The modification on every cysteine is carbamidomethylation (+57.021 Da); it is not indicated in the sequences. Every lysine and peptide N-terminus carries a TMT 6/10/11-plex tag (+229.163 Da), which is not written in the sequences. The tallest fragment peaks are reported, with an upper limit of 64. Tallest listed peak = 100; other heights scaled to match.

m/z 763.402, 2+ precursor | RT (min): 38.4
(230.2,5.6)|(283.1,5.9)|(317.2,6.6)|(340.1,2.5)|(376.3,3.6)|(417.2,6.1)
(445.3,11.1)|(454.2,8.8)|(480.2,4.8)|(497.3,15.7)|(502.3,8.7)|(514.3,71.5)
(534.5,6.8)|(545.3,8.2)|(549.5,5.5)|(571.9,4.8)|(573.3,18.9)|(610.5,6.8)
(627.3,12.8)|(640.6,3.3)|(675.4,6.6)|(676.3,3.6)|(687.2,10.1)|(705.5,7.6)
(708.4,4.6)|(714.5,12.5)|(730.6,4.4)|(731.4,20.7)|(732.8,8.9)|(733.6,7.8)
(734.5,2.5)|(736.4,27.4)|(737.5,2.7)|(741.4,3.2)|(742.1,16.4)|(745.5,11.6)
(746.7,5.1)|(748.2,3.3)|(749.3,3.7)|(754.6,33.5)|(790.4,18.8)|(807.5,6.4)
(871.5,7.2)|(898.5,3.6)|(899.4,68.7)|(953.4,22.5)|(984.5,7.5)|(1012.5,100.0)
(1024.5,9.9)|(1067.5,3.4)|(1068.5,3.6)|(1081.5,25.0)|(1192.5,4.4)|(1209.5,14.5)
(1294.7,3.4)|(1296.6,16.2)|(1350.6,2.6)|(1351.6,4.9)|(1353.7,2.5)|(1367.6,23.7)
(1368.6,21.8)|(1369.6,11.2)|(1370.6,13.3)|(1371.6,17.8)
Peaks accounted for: 317.2: b1, 445.3: b2, 497.3: y5-NH3, 502.3: b3, 514.3: y5, 545.3: a4, 573.3: b4, 627.3: y6, 708.4: a5, 736.4: b5, 737.5: b5 M+1, 754.6: prec-H2O++, 790.4: y7, 871.5: a6, 899.4: b6, 953.4: y8, 984.5: a7, 1012.5: b7, 1024.5: y9, 1081.5: y10, 1192.5: y11-NH3, 1209.5: y11, 1294.7: b10, 1351.6: b11
Best hit: SQGAYYIPGQGR 0.99
Mods: only the fixed ones
Theoretical neutral mass: 1524.7888 Da
Intensity explained: 61%
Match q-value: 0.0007
Protein match: Eukaryotic translation initiation factor 4 gamma 1 (EIF4G1, Q04637)
Position in protein: 99-110
Species: Homo sapiens
Measured neutral mass: 1524.789 Da
Order taken from the database: P8-Q10

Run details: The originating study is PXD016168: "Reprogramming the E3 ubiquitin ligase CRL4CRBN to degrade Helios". The biological material was derived from Homo sapiens. The sample: run type: fraction series; strain: Jurkat; material: cells; health: T-cell acute lymphoblastic leukemia cell line; time: 4 hours; tmt channels: vehicle (DMSO) x3, ALV1 1 µM, ALV2 1 µM; fraction: 5. Protein digestion was performed with trypsin. Data were collected with CID fragmentation on Orbitrap Fusion Lumos. Low-resolution MS/MS; allow 0.5 m/z on fragment masses.